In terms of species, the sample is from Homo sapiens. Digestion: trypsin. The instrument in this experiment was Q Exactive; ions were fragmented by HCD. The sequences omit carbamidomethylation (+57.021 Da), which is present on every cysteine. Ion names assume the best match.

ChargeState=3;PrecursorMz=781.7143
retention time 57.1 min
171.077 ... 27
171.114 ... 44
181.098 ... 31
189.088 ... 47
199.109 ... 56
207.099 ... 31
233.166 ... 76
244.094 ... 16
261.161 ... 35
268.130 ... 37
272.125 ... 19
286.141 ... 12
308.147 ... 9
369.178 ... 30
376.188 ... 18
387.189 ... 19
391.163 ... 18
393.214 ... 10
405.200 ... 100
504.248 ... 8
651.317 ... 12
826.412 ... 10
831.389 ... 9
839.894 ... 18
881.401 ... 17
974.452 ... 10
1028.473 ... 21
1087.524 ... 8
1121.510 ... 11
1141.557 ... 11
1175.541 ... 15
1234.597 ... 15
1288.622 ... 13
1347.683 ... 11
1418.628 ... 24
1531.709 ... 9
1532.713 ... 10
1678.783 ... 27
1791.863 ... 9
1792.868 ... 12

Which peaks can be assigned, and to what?
207.099 y2 +ST | 308.147 y3 +T | 405.200 y4 +P | 261.161 b2 +LF | 376.188 b3 +D | 504.248 b4 +Q | 651.317 b5 +F | 1121.510 b9 | 1234.597 b10 +L | 1347.683 b11 +L | 1678.783 b14 +ESD | 839.894 b14 2+ | 1791.863 b15 +L | 189.088 y2-H2O | 387.189 y4-H2O | 831.389 b14-NH3 2+ | 233.166 a2 | 171.114 int(PT-CO) | 181.098 int(PT-H2O) | 199.109 int(PT) | 244.094 int(DQ) | 268.130 int(PTS-H2O) | 286.141 int(PTS) | 391.163 int(FDQ) | 1792.868 b15 M+1

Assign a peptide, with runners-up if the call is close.
LFDQFFGEHLLESDLFPTST, 0.99

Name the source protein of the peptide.
Alpha-crystallin B chain (CRYAB, P02511), residues 23 to 42.

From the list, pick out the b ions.
b2, b3, b4, b5, b9, b10, b11, b14 and b15.

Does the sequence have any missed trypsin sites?
No, none.